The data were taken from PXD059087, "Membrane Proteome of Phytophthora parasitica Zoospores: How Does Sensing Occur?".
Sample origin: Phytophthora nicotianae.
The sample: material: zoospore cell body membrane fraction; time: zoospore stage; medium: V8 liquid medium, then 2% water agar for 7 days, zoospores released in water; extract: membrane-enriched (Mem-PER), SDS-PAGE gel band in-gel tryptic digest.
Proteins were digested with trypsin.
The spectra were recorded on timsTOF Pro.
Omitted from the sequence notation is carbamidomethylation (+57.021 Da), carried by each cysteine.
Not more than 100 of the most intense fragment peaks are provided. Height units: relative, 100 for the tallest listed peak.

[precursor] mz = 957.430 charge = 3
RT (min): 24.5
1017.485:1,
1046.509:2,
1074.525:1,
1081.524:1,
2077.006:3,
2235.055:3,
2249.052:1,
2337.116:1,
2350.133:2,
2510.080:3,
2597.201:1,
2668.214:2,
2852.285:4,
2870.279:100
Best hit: SDASCTSAGTLLTVSAADGSTHACVSDTK (0.60)
Fragment ions:
mz,ion
1017.485,y20++
1081.524,y22++
2249.052,y23+
2350.133,y24+
2597.201,y26+
2668.214,y27+
2870.279,p+